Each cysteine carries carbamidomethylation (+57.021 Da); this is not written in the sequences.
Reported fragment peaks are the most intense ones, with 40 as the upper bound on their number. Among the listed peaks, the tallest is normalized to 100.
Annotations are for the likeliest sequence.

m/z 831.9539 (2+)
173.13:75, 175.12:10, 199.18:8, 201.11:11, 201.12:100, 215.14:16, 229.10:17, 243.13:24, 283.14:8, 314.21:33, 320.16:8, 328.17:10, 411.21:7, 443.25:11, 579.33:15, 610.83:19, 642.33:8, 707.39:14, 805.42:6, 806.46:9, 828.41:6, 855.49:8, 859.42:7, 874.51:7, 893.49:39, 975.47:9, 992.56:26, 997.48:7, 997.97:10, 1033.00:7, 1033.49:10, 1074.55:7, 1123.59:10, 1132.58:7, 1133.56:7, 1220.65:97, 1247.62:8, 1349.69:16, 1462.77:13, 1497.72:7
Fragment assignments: 579.33: y4, 707.39: y5 +Q, 806.46: y6 +V, 893.49: y7 +S, 992.56: y8 +V, 1123.59: y9 +M, 1220.65: y10 +P, 610.83: y10++, 1349.69: y11 +E, 1462.77: y12 +I, 201.12: b2 +TV, 314.21: b3 +I, 443.25: b4 +E, 173.13: a2, 201.11: PM-CO internal, 215.14: IE-CO internal, 229.10: PM internal, 243.13: IE internal, 328.17: PMV internal, 642.33: PMVSVQ internal
Assignment: TVIEPMVSVQWFVK
Confidence: 0.99
Also possible: none close
Elemental formula: C79H123N17O20S | Calculated mass: 1661.8851 Da | Precursor error: +4.9 ppm | Share of listed intensity explained: 79% | Protein match: Valine--tRNA ligase (valS, O67411) | Protein positions: 365-378 | Protein's organism: Aquifex aeolicus | Neutral mass: 1661.893 Da | Stretches of unproven order: T1-V2, W11-K14

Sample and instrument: In terms of species, the sample is from Aquifex aeolicus. Sample details: strain: VF5; material: cells; medium: SME mineral medium with H2/CO2 and thiosulfate; time: late exponential phase; extract: soluble fraction. Proteolysis was carried out with trypsin. MS/MS on Q Exactive, fragmentation by HCD.